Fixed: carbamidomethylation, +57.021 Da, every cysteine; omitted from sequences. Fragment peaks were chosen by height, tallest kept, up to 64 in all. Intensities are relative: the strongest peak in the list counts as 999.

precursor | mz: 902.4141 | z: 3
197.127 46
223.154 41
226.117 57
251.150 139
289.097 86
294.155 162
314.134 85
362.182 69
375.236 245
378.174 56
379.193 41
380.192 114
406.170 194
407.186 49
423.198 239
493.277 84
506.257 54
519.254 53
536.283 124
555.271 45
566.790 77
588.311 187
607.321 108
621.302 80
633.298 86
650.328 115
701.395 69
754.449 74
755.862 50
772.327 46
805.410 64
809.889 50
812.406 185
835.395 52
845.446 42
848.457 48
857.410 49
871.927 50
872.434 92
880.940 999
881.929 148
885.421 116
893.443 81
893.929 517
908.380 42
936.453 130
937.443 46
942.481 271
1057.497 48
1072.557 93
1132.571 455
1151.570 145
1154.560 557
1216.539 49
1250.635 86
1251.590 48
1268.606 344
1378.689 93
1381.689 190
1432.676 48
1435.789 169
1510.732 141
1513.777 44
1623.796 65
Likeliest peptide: ATAYVCQNYTCQLPVTSEEELTK, high, 90%
Modified residues: only the fixed ones
Molecular formula: C115H181N29O42S2
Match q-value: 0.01
From protein: Spermatogenesis-associated protein 20-like TRX domain-containing protein (NEMVEDRAFT_v1g171824, A7SLB5)
Organism: Nematostella vectensis
Fragment assignments: 226.117 b3-H2O, 379.193 a4, 407.186 b4, 506.257 b5, 566.790 y10²⁺, 835.395 y7, 908.380 b8, 936.453 y8, 1132.571 y10

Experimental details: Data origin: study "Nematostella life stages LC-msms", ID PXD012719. Origin (species): Nematostella vectensis. The digest was prepared with trypsin. The fragmentation method was HCD, and the measurements were made on Q Exactive.